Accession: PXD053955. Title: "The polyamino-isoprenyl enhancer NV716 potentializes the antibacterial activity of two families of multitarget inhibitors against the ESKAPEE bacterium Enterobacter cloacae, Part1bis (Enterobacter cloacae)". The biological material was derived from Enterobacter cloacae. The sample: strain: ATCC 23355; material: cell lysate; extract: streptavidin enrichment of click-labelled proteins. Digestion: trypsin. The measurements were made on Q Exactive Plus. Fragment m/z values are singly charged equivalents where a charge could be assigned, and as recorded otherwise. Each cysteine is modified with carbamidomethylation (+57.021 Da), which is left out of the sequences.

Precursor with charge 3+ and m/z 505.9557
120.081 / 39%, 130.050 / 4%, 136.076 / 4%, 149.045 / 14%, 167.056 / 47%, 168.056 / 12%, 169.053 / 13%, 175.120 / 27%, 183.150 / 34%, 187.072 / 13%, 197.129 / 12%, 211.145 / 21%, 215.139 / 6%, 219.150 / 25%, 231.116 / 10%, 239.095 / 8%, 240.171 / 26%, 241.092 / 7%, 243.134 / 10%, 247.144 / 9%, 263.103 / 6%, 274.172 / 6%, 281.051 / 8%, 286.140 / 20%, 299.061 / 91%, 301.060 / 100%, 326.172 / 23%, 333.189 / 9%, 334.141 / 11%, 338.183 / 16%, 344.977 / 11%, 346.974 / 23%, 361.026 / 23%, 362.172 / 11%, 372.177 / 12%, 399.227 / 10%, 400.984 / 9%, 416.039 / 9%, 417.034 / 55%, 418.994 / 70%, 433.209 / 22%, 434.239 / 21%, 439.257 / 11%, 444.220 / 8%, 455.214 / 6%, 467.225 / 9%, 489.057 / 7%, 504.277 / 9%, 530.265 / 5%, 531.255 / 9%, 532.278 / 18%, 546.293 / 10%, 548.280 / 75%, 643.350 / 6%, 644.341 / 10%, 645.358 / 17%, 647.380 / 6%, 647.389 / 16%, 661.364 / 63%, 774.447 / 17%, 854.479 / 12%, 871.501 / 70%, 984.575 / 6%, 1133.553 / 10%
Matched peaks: imm F (120.081) | y_1 (175.120) | a_2 (219.150) | b_2 (247.144) | int. DAV (286.140) | y_3 (333.189) | int. FDA (334.141) | b_3 (362.172) | int. DAVL (399.227) | b_4 (433.209) | y_4 (434.239) | y_5-H2O (530.265) | y_5-NH3 (531.255) | b_5 (532.278) | y_5 (548.280) | y_6-H2O (643.350) | y_6-NH3 (644.341) | b_6 (645.358) | y_6 (661.364) | y_7 (774.447) | y_8-NH3 (854.479) | y_8 (871.501)
Rank 1: VFDAVLPLLNTSAR
Est. probability: 0.99
Alternatives: -
Molecular formula: C69H114N18O20 | Error: -0.3 ppm | Observed mass: 1514.845 Da